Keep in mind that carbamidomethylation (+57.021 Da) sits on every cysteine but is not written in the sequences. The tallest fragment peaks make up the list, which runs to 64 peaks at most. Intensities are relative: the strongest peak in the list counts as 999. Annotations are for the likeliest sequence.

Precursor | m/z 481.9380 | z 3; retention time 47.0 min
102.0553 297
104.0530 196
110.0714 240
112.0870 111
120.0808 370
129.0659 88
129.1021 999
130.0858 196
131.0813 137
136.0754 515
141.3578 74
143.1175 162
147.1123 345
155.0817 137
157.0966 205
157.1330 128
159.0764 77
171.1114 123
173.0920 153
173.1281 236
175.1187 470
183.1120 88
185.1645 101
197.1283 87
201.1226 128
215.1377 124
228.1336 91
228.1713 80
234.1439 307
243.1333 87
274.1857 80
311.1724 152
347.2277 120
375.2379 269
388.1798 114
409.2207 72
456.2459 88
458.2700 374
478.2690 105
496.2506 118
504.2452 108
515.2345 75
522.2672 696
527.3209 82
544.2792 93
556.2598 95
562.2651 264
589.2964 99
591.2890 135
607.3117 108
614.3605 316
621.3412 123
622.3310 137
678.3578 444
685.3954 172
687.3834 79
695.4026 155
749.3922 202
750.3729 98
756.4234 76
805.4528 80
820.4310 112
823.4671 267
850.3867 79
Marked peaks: 522.2672 [y4]; 175.1187 [y1]; 678.3578 [y6]; 458.2700 [y4-CH4SO]; 614.3605 [y6-CH4SO]; 102.0553 [imm. E]; 375.2379 [y3]; 823.4671 [b9]; 749.3922 [y7]; 104.0530 [imm. M]; 685.3954 [y7-CH4SO]; 695.4026 [b7]; 311.1724 [y5²⁺]; 621.3412 [y5]; 820.4310 [y8]; 112.0870 [imm. R-NH3]; 228.1336 [internal-AGV]; 527.3209 [b5]; 228.1713 [b2]; 274.1857 [y2]; 805.4528 [b9-H2O]
First choice: VKIEGPAAGVM[Oxidation]TVR 0.98
Chemical formula: C62H110N18O19S
Bonds covered: 10 of 13
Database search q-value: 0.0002
Protein match: NIF system FeS cluster assembly NifU C-terminal domain-containing protein (Mp_1g13370, A0AAF6APQ0)
Protein positions: 216-229
Protein's organism: Marchantia polymorpha

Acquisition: The sample comes from Marchantia polymorpha. Proteins were cut into peptides with trypsin. Instrument and fragmentation method: Q Exactive Plus, HCD.